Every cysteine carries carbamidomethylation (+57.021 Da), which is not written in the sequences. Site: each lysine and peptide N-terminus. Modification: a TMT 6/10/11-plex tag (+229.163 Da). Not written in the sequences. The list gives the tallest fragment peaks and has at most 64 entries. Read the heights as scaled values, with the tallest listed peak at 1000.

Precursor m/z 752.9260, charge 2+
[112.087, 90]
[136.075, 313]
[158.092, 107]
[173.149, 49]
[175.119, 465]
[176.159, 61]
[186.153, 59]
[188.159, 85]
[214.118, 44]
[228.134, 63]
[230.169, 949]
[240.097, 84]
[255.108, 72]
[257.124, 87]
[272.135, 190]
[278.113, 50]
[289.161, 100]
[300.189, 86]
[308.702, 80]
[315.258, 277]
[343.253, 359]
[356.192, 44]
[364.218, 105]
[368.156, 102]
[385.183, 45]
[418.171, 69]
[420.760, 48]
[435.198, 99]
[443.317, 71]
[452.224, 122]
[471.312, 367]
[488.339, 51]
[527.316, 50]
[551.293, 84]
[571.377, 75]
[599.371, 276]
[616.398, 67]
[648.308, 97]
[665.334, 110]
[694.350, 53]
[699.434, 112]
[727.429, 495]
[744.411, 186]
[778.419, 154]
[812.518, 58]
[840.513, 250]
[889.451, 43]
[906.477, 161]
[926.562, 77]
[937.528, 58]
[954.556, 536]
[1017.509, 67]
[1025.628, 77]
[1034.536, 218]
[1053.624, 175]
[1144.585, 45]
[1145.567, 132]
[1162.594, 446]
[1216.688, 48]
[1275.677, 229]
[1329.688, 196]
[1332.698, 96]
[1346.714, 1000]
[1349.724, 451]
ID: LQQQLNVYNR, firm, 99%
Precursor error: +0.9 ppm; Explained intensity: 71%; Cleavages seen: 9 of 9; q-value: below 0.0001; Species: Drosophila melanogaster; Observed mass: 1503.837 Da; Stretches of unproven order: none
Fragment matches:
  112.09 imm R-17
  136.08 imm Y
  158.09 y1-17
  175.12 y1
  214.12 int(NV)
  228.13 int(LN)
  230.17 tag ion
  257.12 int(QQ)
  272.14 y2-17
  278.11 int(YN)
  289.16 y2
  315.26 a1
  343.25 b1
  356.19 int(QLN)
  385.18 int(QQQ)
  435.20 y3-17
  443.32 a2
  452.22 y3
  471.31 b2
  551.29 y4
  571.38 a3
  599.37 b3
  648.31 y5-17
  665.33 y5
  699.43 a4
  727.43 b4
  744.41 precursor-17^2
  778.42 y6
  812.52 a5
  840.51 b5
  889.45 y7-17
  906.48 y7
  926.56 a6
  937.53 b6-17
  954.56 b6
  1017.51 y8-17
  1025.63 a7
  1034.54 y8
  1053.62 b7
  1145.57 y9-17
  1162.59 y9
  1216.69 b8

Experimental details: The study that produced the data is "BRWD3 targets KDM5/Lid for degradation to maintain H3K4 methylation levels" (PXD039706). Source species: Drosophila melanogaster. Conditions of this sample: material: embryos; time: 18-24 h after egg laying; extract: anti-HA immunoprecipitation; mixed conditions: BRWD3-HA IP and Oregon-R control IP, 3 replicates each. Digestion enzyme: trypsin. The instrument in this experiment was Orbitrap Fusion; ions were fragmented by HCD.